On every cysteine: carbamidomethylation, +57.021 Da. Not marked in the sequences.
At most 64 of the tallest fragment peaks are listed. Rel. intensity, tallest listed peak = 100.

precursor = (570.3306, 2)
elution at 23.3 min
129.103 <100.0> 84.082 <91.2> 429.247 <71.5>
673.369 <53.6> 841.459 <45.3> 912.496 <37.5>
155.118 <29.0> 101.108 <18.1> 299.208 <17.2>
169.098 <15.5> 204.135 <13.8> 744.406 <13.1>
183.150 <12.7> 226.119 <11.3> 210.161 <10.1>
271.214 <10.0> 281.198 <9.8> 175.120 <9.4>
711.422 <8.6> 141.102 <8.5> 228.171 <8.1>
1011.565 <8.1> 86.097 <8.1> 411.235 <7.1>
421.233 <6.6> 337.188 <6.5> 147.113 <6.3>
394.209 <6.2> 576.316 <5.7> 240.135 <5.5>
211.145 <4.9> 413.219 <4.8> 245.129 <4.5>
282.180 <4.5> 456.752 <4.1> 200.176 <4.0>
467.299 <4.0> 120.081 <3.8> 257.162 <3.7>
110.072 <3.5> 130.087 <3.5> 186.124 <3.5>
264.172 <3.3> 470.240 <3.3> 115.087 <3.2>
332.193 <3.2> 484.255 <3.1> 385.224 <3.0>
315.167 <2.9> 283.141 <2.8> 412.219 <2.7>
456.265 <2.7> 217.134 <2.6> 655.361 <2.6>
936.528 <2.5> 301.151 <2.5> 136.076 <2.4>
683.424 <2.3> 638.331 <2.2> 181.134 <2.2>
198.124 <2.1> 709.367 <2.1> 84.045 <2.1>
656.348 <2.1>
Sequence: KVAPAPFPQGK
Estimated confidence: secure
Formula: C54H86N14O13
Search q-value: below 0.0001
Source protein: 60S ribosomal protein L8 (FUG_LOCUS660, A0A2H3FLG9)
Taxon: Gibberella zeae
Order not fixed by the main ion series: none
Matched peaks:
129.103 <100.0>[y1-H2O] 84.082 <91.2>[K-NH3 immonium] 429.247 <71.5>[y4]
673.369 <53.6>[y6] 841.459 <45.3>[y8] 912.496 <37.5>[y9]
155.118 <29.0>[?] 101.108 <18.1>[a1] 299.208 <17.2>[b3]
169.098 <15.5>[internal AP] 204.135 <13.8>[y2] 744.406 <13.1>[y7]
183.150 <12.7>[?] 226.119 <11.3>[internal PQ] 210.161 <10.1>[b2-H2O]
271.214 <10.0>[a3] 281.198 <9.8>[b3-H2O] 175.120 <9.4>[?]
711.422 <8.6>[b7] 141.102 <8.5>[internal AP-CO] 228.171 <8.1>[b2]
1011.565 <8.1>[y10] 86.097 <8.1>[?] 411.235 <7.1>[y4-H2O]
421.233 <6.6>[y8^2] 337.188 <6.5>[y6^2] 147.113 <6.3>[y1]
394.209 <6.2>[?] 576.316 <5.7>[y5] 240.135 <5.5>[internal APA]
211.145 <4.9>[b2-NH3] 413.219 <4.8>[internal PAPF] 245.129 <4.5>[internal PF]
282.180 <4.5>[b3-NH3] 456.752 <4.1>[y9^2] 200.176 <4.0>[a2]
467.299 <4.0>[b5] 120.081 <3.8>[F immonium] 257.162 <3.7>[?]
110.072 <3.5>[?] 130.087 <3.5>[y1-NH3] 186.124 <3.5>[y2-H2O]
264.172 <3.3>[?] 470.240 <3.3>[internal PFPQ] 115.087 <3.2>[?]
332.193 <3.2>[y3] 484.255 <3.1>[?] 385.224 <3.0>[?]
315.167 <2.9>[y3-NH3] 283.141 <2.8>[internal PQG] 412.219 <2.7>[y4-NH3]
456.265 <2.7>[?] 217.134 <2.6>[internal PF-CO] 655.361 <2.6>[?]
936.528 <2.5>[b9] 301.151 <2.5>[?] 136.076 <2.4>[?]
683.424 <2.3>[a7] 638.331 <2.2>[internal PAPFPQ] 181.134 <2.2>[?]
198.124 <2.1>[internal PQ-CO] 709.367 <2.1>[?] 84.045 <2.1>[Q-NH3 immonium]
656.348 <2.1>[y6-NH3]

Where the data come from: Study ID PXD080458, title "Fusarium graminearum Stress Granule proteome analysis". The biological material was derived from Fusarium graminearum. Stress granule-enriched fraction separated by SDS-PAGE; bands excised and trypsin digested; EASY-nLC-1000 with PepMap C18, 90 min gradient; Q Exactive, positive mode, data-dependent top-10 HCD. Experimental condition: extract: stress granule-enriched fraction. Digestion of the proteins employed trypsin. Tandem mass spectra were obtained on Q Exactive.